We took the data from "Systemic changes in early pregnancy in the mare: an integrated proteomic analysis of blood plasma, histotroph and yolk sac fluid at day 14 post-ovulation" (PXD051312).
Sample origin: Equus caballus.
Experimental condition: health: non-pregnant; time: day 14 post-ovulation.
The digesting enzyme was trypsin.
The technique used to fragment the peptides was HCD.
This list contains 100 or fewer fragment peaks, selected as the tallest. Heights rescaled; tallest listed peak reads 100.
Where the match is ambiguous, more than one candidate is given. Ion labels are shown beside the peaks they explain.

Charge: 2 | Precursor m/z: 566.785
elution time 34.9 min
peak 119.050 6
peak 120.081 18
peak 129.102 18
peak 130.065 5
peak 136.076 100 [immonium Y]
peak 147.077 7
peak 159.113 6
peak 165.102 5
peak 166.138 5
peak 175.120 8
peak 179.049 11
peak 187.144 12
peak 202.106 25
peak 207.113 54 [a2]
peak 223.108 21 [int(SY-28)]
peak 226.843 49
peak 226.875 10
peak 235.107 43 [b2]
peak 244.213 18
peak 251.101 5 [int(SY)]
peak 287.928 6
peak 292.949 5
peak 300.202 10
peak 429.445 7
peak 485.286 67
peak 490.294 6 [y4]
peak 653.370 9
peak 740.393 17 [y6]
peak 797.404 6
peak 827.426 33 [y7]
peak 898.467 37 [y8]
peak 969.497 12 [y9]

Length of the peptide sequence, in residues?
Peptide length = 10 residues.

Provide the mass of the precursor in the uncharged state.
From (m/z − 1.00728) × 2 we get 1131.555 Da.

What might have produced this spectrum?
YAASSYLTRT
Confidence: 99%
Lower-ranked matches: n/a

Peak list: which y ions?
y4, y6, y7, y8 and y9.

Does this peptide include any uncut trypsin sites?
It contains 1, located after R9.

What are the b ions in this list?
b2.